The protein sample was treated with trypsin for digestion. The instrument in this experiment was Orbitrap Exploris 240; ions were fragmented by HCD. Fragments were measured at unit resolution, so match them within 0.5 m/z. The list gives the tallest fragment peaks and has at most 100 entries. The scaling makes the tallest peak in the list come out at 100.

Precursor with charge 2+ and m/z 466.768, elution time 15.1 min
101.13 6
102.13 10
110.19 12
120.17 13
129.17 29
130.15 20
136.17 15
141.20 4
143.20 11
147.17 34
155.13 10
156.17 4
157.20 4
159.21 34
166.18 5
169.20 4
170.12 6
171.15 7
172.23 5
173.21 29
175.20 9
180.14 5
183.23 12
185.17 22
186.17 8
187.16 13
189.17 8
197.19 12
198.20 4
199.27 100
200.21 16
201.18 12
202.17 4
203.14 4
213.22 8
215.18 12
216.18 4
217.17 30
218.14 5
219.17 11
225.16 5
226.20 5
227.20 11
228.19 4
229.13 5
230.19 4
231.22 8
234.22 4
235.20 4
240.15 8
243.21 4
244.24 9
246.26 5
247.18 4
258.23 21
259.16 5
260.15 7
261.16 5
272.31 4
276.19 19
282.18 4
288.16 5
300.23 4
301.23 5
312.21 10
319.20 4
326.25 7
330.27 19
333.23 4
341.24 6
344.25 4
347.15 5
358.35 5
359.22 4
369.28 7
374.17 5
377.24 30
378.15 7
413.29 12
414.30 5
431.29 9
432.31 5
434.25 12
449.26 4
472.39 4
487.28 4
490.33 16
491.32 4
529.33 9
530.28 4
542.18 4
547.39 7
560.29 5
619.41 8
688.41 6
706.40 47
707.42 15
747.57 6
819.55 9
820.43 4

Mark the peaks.
- 129.17: y1-H2O
- 147.17: y1
- 199.27: a2
- 227.20: b2
- 276.19: y2
- 377.24: y3
- 378.15: y3 M+1
- 472.39: y4-H2O
- 490.33: y4
- 491.32: y4 M+1
- 619.41: y5
- 688.41: y6-H2O
- 706.40: y6
- 707.42: y6 M+1
- 819.55: y7
- 820.43: y7 M+1

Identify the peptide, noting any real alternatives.
LISELTEK
Match probability: 99%

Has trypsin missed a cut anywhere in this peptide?
No site was missed.